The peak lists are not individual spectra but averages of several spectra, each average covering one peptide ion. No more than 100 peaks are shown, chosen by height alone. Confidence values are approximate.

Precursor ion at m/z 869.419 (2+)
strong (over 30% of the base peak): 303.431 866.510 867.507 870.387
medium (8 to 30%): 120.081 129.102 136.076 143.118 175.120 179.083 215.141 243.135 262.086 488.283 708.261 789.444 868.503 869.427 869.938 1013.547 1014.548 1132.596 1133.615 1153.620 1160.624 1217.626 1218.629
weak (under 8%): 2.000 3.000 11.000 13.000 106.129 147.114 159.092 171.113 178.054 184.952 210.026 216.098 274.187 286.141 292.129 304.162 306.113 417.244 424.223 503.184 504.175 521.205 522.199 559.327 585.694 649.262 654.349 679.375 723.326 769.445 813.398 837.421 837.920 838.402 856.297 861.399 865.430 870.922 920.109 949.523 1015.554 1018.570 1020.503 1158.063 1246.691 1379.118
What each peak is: 175.120 y1, 304.162 y2, 417.244 y3, 488.283 y4, 559.327 y5, 866.510 y8, 1013.547 y9, 1160.624 y10, 1217.626 y11, 306.113 b3, 521.205 b5, 503.184 b5-H2O, 504.175 b5-NH3, 708.261 b7-NH3, 837.421 parent-CH4SO²⁺, 869.427 parent²⁺, 215.141 internal IE-CO, 216.098 internal NT, 243.135 internal IE, 262.086 internal M[Oxidation]N, 120.081 imm F, 837.920 parent-CH4SO²⁺+i, 867.507 y8+i, 868.503 y8+2i, 869.938 parent²⁺+i, 1014.548 y9+i, 1015.554 y9+2i, 1218.629 y11+i
Suggested sequence: SAM[Oxidation]NTGFM[Oxidation]PPLAAIER
Match confidence: 99%
Modified residues: oxidation on M3 and oxidation on M8
Bonds covered: 10 of 15

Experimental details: The sample is from Escherichia coli. Ion dissociation was performed by HCD.